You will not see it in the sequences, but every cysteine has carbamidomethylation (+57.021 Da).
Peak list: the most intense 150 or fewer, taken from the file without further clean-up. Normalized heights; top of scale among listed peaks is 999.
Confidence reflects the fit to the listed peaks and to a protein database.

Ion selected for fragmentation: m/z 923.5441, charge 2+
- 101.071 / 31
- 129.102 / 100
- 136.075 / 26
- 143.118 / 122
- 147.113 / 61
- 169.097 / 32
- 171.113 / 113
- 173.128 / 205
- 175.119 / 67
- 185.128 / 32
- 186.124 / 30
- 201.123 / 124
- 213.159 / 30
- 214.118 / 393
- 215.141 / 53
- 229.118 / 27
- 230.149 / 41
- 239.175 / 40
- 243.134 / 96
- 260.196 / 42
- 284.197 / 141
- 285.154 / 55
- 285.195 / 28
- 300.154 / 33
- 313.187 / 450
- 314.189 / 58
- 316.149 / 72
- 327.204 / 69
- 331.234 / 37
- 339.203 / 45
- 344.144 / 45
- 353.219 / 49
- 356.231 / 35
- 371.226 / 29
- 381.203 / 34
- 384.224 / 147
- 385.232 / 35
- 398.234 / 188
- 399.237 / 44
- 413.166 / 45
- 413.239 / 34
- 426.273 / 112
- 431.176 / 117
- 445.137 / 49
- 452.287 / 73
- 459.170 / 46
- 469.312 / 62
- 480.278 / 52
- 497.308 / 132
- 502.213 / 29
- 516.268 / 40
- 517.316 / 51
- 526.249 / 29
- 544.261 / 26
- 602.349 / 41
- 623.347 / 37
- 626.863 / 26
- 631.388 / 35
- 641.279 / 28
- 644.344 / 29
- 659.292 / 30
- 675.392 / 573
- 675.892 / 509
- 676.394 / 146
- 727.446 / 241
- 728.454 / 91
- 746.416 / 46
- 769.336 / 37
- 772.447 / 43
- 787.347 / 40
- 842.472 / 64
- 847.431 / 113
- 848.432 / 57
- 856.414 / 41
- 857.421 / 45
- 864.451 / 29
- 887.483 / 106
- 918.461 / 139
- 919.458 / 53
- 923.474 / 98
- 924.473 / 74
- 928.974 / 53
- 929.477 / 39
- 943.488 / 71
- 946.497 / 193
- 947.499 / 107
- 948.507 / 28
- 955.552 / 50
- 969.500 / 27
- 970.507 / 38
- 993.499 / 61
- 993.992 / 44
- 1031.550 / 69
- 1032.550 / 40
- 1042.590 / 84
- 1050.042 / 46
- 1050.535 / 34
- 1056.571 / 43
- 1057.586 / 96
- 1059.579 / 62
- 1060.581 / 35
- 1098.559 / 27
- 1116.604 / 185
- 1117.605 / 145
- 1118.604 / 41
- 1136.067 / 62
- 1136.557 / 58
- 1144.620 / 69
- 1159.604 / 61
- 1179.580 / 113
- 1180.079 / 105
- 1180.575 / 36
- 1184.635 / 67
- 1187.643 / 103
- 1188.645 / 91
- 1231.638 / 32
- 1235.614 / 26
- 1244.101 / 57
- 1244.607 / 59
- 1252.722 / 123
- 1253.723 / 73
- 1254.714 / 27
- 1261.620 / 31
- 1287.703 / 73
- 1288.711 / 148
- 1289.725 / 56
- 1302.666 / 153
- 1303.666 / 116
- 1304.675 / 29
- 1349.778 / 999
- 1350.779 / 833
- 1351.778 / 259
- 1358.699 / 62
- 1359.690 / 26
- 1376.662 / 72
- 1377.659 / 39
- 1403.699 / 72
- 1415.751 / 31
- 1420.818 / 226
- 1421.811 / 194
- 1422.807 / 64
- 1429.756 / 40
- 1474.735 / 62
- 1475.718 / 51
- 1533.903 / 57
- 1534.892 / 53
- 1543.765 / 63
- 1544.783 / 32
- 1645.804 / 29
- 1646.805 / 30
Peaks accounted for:
m/z 175.119: y1
m/z 186.124: a2
m/z 214.118: b2
m/z 284.197: int. VIA
m/z 285.195: a3
m/z 313.187: b3
m/z 314.189: b3 M+1
m/z 327.204: int. NVI
m/z 339.203: int. GPAL
m/z 426.273: b4
m/z 469.312: a5
m/z 480.278: b5-NH3
m/z 497.308: b5
m/z 626.863: y12²⁺
m/z 675.392: y13²⁺
m/z 675.892: y13²⁺ M+1
m/z 676.394: y13²⁺ M+2
m/z 727.446: y7
m/z 728.454: y7 M+1
m/z 842.472: y8
m/z 955.552: y9
m/z 1042.590: y10
m/z 1252.722: y12
m/z 1253.723: y12 M+1
m/z 1349.778: y13
m/z 1350.779: y13 M+1
m/z 1351.778: y13 M+2
m/z 1420.818: y14
m/z 1421.811: y14 M+1
m/z 1422.807: y14 M+2
m/z 1533.903: y15
Best hit: VNVIAPPLSIDGPALTIR [0.99]
Elemental formula: C84H144N22O24 | Calculated mass: 1845.0724 Da | Matched intensity: 46% | Bonds covered: 10 of 17 | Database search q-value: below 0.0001
Further peaks fit a co-eluting peptide: SIDDLDAGIVNTDWALK (2+, m/z 923.47): y1 147.113, b2 201.123, y2 260.196, b3 316.149, y3 331.234, b4 431.176, y4 517.316, b5 544.261, b6 659.292, b8 787.347, y7 847.431, y8 946.497, y9 1059.579, y10 1116.604, y11 1187.643, y12 1302.666, y13 1415.751, y15 1645.804

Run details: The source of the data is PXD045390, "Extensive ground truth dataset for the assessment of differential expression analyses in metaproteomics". Proteolytic enzyme: trypsin. Peptides were fragmented with HCD and the spectra were recorded on Orbitrap Exploris 480.